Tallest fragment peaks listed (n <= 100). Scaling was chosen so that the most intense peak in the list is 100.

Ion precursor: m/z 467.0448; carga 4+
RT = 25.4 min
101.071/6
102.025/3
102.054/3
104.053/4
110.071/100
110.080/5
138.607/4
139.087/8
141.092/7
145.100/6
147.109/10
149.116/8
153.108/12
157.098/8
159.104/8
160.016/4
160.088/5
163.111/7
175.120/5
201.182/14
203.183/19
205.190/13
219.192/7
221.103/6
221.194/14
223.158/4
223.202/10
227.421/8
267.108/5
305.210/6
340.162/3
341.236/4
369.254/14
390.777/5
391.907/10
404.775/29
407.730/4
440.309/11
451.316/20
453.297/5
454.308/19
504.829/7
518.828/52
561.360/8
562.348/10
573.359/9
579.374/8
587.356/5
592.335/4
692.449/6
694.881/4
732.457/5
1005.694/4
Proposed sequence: (+304.21)-K(+304.21)AVEHIQK(+304.21)
Conf.: high, 99%
Formula: C63[13C]21H145N22[15N]3O21
Calculated monoisotopic mass: 1864.1662 Da
Share of listed intensity explained: 52%
Bonds covered: 7 of 7
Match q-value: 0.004
Neutral mass: 1864.150 Da
Order not shown by the fragments: none
Assigned peaks:
mz,ion
451.32,y1+ +K(+304.21)
579.37,y2+ +Q
692.45,y3+ +I
369.25,b1++ +(+304.21)-K(+304.21)
404.78,b2++ +A
454.31,b3++ +V
518.83,b4++ +E
587.36,b5++ +H
391.91,b5+++
561.36,y2-H2O+
562.35,y2-NH3+
101.07,imm. Q
102.05,imm. E
110.07,imm. H
305.21,whole tag

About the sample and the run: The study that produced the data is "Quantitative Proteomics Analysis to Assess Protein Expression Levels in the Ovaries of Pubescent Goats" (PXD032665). Organism(s): Capra hircus. Experimental condition: strain: Anhui white goat; material: ovary; itraq mix: prepubertal and pubertal ovaries. Enzymatic digestion was performed using trypsin. The measurements were made on Q Exactive HF.